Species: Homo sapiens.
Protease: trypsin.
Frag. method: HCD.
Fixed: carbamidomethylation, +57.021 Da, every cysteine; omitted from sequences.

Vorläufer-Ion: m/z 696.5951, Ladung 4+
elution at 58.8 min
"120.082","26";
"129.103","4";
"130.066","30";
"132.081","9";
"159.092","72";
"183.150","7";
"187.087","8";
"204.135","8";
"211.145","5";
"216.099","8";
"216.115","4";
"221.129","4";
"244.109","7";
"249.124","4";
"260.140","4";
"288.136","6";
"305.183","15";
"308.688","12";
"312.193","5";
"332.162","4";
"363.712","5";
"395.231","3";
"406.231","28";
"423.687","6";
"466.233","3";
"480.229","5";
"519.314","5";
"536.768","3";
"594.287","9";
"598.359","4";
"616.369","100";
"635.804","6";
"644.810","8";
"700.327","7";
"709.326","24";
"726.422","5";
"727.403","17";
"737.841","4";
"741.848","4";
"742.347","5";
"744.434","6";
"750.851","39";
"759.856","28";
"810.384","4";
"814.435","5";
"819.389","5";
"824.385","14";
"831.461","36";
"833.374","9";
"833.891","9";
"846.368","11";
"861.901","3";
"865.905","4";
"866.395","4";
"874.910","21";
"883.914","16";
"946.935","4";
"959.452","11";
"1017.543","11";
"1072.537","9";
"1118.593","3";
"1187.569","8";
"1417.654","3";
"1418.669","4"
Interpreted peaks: {"y2 +GK": 204.135, "y3 +T": 305.183, "y4 +T": 406.231, "y5 +I": 519.314, "y6 +P": 616.369, "y6++": 308.688, "y7 +Q": 744.434, "y8 +S": 831.461, "y9 +W": 1017.543, "y10 +T": 1118.593, "b2 +GW": 244.109, "b7": 846.368, "b7++": 423.687, "b8 +I": 959.452, "b8++": 480.229, "b9 +L": 1072.537, "b9++": 536.768, "b10 +D": 1187.569, "b10++": 594.287, "b11++ +T": 644.810, "b12 +E": 1417.654, "b12++": 709.326, "b13++ +T": 759.856, "b15++ +FT": 883.914, "y1-H2O": 129.103, "y6-H2O": 598.359, "y7-H2O": 726.422, "y7-NH3": 727.403, "y7-H2O++": 363.712, "y8-NH3": 814.435, "b11-H2O++": 635.804, "b12-H2O++": 700.327, "b13-H2O++": 750.851, "b14-H2O++": 824.385, "b15-H2O++": 874.910, "a2": 216.115, "int PI-CO": 183.150, "int PI": 211.145, "int SQ": 216.099, "int TF-CO": 221.129, "int TF": 249.124, "int TW-CO": 260.140, "int TW": 288.136, "int PIT": 312.193, "F immonium": 120.082, "W immonium": 159.092, "b12 isotope": 1418.669}
What it could be:
* GWNDHVHILDTETFTWSQPITTGK [99%]
Chemical formula: C126H183N33O39
Calculated mass: 2782.3351 Da
Precursor mass error: +5.8 ppm
Cleavages seen: 17 of 23
Protein match: Kelch domain-containing protein 2 (KLHDC2, Q9Y2U9)
Location: 190-213
Precursor neutral mass: 2782.351 Da
Order not fixed by the main ion series: G1-W2, N3-H7, G23-K24